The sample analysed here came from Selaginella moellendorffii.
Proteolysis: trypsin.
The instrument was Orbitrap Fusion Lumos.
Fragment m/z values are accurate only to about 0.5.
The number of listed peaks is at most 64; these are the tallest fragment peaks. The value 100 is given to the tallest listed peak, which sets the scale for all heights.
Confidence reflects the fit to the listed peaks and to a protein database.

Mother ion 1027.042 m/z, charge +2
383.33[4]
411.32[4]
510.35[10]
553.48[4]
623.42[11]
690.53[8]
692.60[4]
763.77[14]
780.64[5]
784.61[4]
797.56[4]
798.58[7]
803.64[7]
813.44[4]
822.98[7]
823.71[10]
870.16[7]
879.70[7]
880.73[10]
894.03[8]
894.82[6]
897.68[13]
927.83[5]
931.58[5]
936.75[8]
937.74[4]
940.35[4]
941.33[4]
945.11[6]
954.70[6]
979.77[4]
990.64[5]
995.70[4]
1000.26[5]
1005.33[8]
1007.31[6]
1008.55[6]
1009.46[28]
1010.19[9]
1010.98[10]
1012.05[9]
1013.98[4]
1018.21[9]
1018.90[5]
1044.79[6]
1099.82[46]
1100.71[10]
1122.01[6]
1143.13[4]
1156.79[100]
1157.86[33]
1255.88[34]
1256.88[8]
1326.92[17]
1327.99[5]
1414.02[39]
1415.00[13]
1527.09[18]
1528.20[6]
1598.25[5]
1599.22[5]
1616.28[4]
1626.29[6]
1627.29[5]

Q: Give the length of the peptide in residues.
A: It has 19 residues.

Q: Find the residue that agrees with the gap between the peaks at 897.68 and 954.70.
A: That is a gap of 57.02, so it matches glycine (G) (residue mass 57.02).

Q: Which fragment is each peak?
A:
| m/z | ion |
|---|---|
| 553.48 | y4 |
| 690.53 | y5 +H |
| 803.64 | y6 +I |
| 931.58 | y7 +Q |
| 1099.82 | y9 +PA |
| 1156.79 | y10 +G |
| 1255.88 | y11 +V |
| 1326.92 | y12 +A |
| 1414.02 | y13 +S |
| 1527.09 | y14 +I |
| 870.16 | y16++ +IV |
| 927.83 | y17++ +D |
| 798.58 | b8 |
| 897.68 | b9 +V |
| 954.70 | b10 +G |
| 411.32 | b4-NH3 |
| 510.35 | b5-NH3 |
| 623.42 | b6-NH3 |
| 780.64 | b8-H2O |
| 879.70 | b9-H2O |
| 880.73 | b9-NH3 |
| 936.75 | b10-H2O |
| 1018.21 | precursor-H2O++ |
| 1100.71 | y9 isotope |
| 1157.86 | y10 isotope |
| 1256.88 | y11 isotope |
| 1327.99 | y12 isotope |
| 1415.00 | y13 isotope |
| 1528.20 | y14 isotope |

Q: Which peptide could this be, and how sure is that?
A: QADIVISAVGPAQIHDQYK, probability 99%

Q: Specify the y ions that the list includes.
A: y4, y5, y6, y7, y9, y10, y11, y12, y13, y14, y16 and y17.

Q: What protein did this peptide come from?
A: NmrA-like domain-containing protein (SELMODRAFT_159626, D8SZ88), residues 74 to 92.

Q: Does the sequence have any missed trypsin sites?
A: Missed sites: 0.